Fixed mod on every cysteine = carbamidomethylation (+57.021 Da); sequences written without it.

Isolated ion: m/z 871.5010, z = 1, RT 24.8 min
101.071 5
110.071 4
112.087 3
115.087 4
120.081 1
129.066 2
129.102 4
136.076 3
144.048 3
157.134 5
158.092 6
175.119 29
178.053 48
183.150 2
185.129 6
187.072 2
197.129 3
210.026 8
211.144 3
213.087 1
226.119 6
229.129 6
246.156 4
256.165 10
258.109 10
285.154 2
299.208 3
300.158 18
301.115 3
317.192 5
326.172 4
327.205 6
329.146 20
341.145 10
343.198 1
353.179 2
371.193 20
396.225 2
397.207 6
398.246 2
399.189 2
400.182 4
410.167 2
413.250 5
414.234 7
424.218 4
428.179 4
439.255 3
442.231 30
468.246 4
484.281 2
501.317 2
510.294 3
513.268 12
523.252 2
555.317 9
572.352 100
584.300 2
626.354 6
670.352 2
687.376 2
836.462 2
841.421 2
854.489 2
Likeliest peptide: AIDAALAAR
Probability: 99%
Modifications: none
Molecular formula: C37H66N12O12
Error: +1.6 ppm
Bonds covered: 7 of 8
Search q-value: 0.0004
Source protein: Delta-1-pyrroline-5-carboxylate dehydrogenase, mitochondrial (Aldh4a1, Q8CHT0)
Protein's organism: Mus musculus
Stretches of unproven order: A1-I2
Fragment ions:
mz,ion
112.087,immonium R-NH3
157.134,a2
175.119,y1
185.129,b2
187.072,int. DA
246.156,y2
256.165,int. AAL
258.109,int. DAA
300.158,b3
317.192,y3
327.205,int. AALA
343.198,a4
353.179,b4-H2O
371.193,b4
413.250,y4-NH3
414.234,a5
424.218,b5-H2O
442.231,b5
501.317,y5
555.317,b6
572.352,y6
626.354,b7
670.352,y7-NH3
687.376,y7

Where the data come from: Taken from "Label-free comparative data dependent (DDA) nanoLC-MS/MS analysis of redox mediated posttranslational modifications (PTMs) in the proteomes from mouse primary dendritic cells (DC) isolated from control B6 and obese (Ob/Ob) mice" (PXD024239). The biological source of the sample is Mus musculus. The enzyme used for digestion was trypsin. Run on Q Exactive HF.